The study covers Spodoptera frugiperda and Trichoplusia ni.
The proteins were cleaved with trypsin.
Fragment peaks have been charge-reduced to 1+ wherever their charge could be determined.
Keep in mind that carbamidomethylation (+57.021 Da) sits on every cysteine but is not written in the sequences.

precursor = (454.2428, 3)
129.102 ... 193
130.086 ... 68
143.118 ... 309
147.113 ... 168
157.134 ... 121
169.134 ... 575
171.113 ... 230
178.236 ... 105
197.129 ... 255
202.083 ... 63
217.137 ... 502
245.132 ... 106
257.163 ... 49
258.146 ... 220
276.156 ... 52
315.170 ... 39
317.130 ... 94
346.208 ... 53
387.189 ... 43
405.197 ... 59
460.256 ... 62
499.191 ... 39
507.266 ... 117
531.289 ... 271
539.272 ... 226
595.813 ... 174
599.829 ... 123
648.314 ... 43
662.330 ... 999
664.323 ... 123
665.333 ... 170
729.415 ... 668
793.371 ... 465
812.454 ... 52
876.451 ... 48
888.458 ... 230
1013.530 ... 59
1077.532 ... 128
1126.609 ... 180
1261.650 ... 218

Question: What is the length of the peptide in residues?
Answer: Length: 12 residues.

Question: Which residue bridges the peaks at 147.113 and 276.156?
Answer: A gap of 129.043 fits glutamate (E), residue mass 129.043.

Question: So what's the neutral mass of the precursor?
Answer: Neutral mass = 3 × (m/z − 1.00728) = 1359.707 Da.

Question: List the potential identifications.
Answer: VALSNM(+15.99)PVKEEK (99%)

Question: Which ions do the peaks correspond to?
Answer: y1 (147.113); y2 (276.156); y3 (405.197); y6 (729.415); y7 (876.451); y9 (1077.532); y9²⁺ (539.272); y10²⁺ (595.813); y11 (1261.650); b2 (171.113); y1-H2O (129.102); y1-NH3 (130.086); y2-H2O (258.146); y3-H2O (387.189); y7-CH4SO (812.454); y9-CH4SO (1013.530); y9-CH4SO²⁺ (507.266); y10-CH4SO (1126.609); a2 (143.118)

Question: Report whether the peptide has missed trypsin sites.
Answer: Missed after K9; count 1.

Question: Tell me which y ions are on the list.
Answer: y1, y2, y3, y6, y7, y9, y10 and y11.

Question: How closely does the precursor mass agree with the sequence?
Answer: Error -0.2 ppm vs. calculated m/z 454.2429.